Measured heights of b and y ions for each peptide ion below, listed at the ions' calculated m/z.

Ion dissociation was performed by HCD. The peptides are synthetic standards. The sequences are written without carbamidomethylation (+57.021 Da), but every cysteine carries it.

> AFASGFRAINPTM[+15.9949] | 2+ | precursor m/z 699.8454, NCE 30
166.053 43 y1+
219.113 34 b2+
267.101 18 y2+
290.150 11 b3+
364.154 92 y3+
377.182 3 b4+
478.197 17 y4+
518.272 3 b10++
566.799 3 b11++
664.327 2 y12++
737.373 7 b7+
808.410 5 b8+
921.494 31 b9+
965.487 6 y8+
1022.509 8 y9+
1035.537 100 b10+
1109.541 13 y10+
1180.578 12 y11+
1233.637 19 b12+

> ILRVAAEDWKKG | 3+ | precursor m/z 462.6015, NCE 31
204.134 45 y2+
227.175 11 b2+
259.658 43 y4++
277.195 12 b5++
312.713 4 b6++
317.171 22 y5++
332.229 22 y3+
381.693 8 y6++
383.277 13 b3+
417.211 8 y7++
482.345 7 b4+
518.309 30 y4+
553.382 41 b5+
580.315 24 y10++
624.419 57 b6+
633.336 33 y5+
636.857 100 y11++
753.462 16 b7+
762.378 17 y6+
833.415 11 y7+
868.489 33 b8+

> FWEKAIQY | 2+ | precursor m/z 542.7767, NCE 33
182.081 100 y1+
310.140 12 y2+
334.155 37 b2+
423.224 4 y3+
463.198 16 b3+
494.261 2 y4+
591.293 10 b4+
622.356 14 y5+
662.330 35 b5+
751.398 40 y6+
775.414 22 b6+
903.472 11 b7+
937.478 12 y7+

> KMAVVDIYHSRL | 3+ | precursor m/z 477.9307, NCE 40
132.102 10 y1+
256.651 34 y4++
260.143 5 b2+
288.203 11 y2+
331.180 5 b3+
338.182 15 y5++
375.235 58 y3+
394.724 6 y6++
430.248 13 b4+
452.238 9 y7++
501.772 9 y8++
512.294 99 y4+
529.317 6 b5+
551.306 3 y9++
644.344 15 b6+
675.357 100 y5+
757.428 4 b7+
788.441 53 y6+
903.468 71 y7+
1002.537 51 y8+
1101.605 9 y9+
1172.642 6 y10+

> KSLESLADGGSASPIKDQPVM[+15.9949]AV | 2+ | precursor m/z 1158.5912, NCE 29
336.159 33 y3+
458.261 22 b4+
532.280 100 y5+
658.377 33 b6+
660.339 11 y6+
729.414 22 b7+
844.441 100 b8+
892.955 33 b18++
903.460 22 y8+
941.481 22 b19++
991.015 44 b20++
1045.516 11 b11+
1064.533 33 b21++
1100.052 56 b22++
1113.597 44 y10+
1116.553 22 b12+
1200.629 11 y11+
1203.585 33 b13+
1413.722 22 b15+
1472.741 22 y15+

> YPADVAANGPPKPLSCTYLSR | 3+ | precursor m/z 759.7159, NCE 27
175.119 3 y1+
261.123 26 b2+
332.160 11 b3+
375.235 2 y3+
447.187 17 b4+
538.298 2 y4+
546.256 9 b5+
548.776 18 y9++
612.824 2 y10++
617.293 5 b6+
661.350 2 y11++
688.330 3 b7+
709.877 31 y12++
738.387 23 y13++
795.409 23 y14++
799.377 5 y6+
802.373 3 b8+
830.927 37 y15++
859.394 12 b9+
866.446 71 y16++
886.409 12 y7+
915.980 34 y17++
956.447 2 b10+
973.494 58 y18++
999.493 3 y8+
1009.012 100 y19++
1057.539 29 y20++
1096.546 58 y9+
1181.595 3 b12+
1224.641 3 y10+
1321.693 8 y11+
1418.746 3 y12+
1475.767 2 y13+

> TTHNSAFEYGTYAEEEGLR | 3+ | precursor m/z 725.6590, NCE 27
175.119 10 y1+
203.103 1 b2+
288.203 4 y2+
340.162 5 b3+
345.224 20 y3+
366.680 2 y6++
380.175 1 b7++
402.198 2 y7++
444.696 7 b8++
454.204 5 b4+
474.267 17 y4+
483.730 9 y8++
526.228 5 b9++
534.254 3 y9++
541.237 6 b5+
554.738 7 b10++
603.310 33 y5+
605.262 10 b11++
612.274 15 b6+
644.296 5 y11++
686.794 3 b12++
722.312 2 b13++
732.352 66 y6+
759.342 17 b7+
803.389 100 y7+
888.385 48 b8+
966.453 43 y8+
1051.448 13 b9+
1067.500 12 y9+
1108.469 12 b10+
1124.522 21 y10+
1209.517 9 b11+
1287.585 5 y11+
1372.580 1 b12+
1443.618 1 b13+